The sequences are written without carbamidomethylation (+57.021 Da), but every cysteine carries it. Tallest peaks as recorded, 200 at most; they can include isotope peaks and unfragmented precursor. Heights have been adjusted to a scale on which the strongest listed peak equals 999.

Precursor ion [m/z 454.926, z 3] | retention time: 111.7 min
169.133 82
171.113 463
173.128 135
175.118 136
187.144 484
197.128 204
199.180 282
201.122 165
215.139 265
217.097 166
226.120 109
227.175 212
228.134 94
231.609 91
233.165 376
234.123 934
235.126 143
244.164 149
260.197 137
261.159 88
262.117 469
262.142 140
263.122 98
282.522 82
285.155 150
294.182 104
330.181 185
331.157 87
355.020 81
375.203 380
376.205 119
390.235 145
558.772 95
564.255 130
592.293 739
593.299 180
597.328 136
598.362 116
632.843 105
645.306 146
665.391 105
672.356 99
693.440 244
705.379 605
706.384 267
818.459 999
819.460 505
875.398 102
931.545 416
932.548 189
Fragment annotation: 171.113 -> b2; 262.142 -> y2; 285.155 -> b3; 375.203 -> internal LNF; 376.205 -> internal LNF M+1; 390.235 -> y3; 592.293 -> y5; 593.299 -> y5 M+1; 705.379 -> y6; 706.384 -> y6 M+1; 818.459 -> y7; 819.460 -> y7 M+1; 931.545 -> y8; 932.548 -> y8 M+1
Best candidate: GLNFILLSDKDK
P(correct): 0.99
Matched intensity: 44%
Bond coverage: 8 of 11
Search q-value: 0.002
Species: Aquifex aeolicus
Precursor neutral mass: 1361.756 Da
Peptide ends: one end was not made by the enzyme
Order not shown by the fragments: G1-L2, S8-D9, D11-K12

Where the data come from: This one is from Aquifex aeolicus. Conditions of this sample: strain: VF5; material: cells; medium: SME mineral medium with thiosulfate under H2/CO2; time: late exponential phase; extract: total protein extract (5% SDS), S-Trap digestion. The protein sample was treated with trypsin for digestion. Fragment spectra were generated by HCD and measured on Q Exactive.